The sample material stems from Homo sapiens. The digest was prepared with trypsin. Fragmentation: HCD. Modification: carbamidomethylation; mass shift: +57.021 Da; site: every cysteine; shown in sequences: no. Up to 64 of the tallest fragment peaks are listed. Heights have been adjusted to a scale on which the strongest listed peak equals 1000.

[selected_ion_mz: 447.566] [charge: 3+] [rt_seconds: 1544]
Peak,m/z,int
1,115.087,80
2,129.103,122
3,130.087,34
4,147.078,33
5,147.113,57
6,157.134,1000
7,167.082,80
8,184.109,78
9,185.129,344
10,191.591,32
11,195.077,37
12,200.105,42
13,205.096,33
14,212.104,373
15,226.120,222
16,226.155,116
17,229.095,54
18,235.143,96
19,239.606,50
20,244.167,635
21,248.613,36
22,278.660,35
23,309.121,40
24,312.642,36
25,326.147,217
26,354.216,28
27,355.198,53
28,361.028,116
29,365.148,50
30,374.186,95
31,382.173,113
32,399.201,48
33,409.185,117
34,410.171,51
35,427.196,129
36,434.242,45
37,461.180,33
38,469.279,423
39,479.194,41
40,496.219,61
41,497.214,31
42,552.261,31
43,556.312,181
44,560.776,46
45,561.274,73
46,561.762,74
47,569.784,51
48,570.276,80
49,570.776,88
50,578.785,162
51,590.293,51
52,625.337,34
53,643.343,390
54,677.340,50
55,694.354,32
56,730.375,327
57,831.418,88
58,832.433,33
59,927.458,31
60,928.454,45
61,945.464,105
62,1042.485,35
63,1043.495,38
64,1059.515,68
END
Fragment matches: 147.113 (y1), 244.167 (y2), 469.279 (y4), 235.143 (y4++), 556.312 (y5), 278.660 (y5++), 643.343 (y6), 730.375 (y7), 831.418 (y8), 945.464 (y9), 1059.515 (y10), 578.785 (y11++), 185.129 (b2), 129.103 (y1-H2O), 130.087 (y1-NH3), 226.155 (y2-H2O), 354.216 (y3-H2O), 355.198 (y3-NH3), 625.337 (y6-H2O), 927.458 (y9-H2O), 1042.485 (y10-NH3), 569.784 (y11-H2O++), 570.276 (y11-NH3++), 157.134 (a2), 184.109 (internal PN-CO), 212.104 (internal PN), 226.120 (internal PQ), 229.095 (internal NN), 326.147 (internal PNN), 427.196 (internal PNNT), 570.776 (y11-NH3++ 13C), 1043.495 (y10-NH3 13C)
Top candidate: ALPNNTSSSPQPK 0.99
Mods: none
Source protein: Cellular tumor antigen p53 (TP53, P04637)